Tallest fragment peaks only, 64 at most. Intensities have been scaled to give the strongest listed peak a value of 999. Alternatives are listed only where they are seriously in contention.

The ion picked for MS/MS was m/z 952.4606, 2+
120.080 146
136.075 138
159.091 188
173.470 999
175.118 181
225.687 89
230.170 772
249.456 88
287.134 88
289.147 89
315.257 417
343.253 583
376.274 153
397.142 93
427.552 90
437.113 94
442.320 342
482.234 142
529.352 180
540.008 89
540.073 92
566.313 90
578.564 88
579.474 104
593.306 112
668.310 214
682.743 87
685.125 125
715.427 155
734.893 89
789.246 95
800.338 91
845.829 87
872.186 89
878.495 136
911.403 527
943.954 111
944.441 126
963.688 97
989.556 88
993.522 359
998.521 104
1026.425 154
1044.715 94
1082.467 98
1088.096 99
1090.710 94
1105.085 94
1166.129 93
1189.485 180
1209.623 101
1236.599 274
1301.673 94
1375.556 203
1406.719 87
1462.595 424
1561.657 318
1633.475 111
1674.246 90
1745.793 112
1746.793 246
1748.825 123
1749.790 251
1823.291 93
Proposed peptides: {"[TMT6plex]-LVSWYDNEWGYSR": "99%"}
Modifications: a TMT 6/10/11-plex tag on the N-terminus
Precursor mass error: -1.9 ppm
Share of listed intensity explained: 52%
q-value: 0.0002
Order taken from the database: N7-E8, G10-S12
Fragment matches:
- 136.075: Imm-Y
- 159.091: Imm-W
- 175.118: y1
- 230.170: intact tag
- 315.257: a1
- 343.253: b1
- 442.320: b2
- 482.234: y4
- 529.352: b3
- 668.310: y5
- 715.427: b4
- 878.495: b5
- 911.403: y7
- 943.954: prec-NH3(2+)
- 993.522: b6
- 1026.425: y8
- 1189.485: y9
- 1236.599: b8
- 1375.556: y10
- 1462.595: y11
- 1561.657: y12

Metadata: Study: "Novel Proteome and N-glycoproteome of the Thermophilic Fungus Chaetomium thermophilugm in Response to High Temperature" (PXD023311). Organism(s): Thermochaetoides thermophila. Sample details: strain: CGMCC 3.17990; material: mycelium; medium: CCM medium; time: 3 days growth; temperature: 30, 50 and 55 °C mixed in one TMT set; fraction: 9. Enzyme: trypsin. Run on Q Exactive Plus, fragmented with HCD.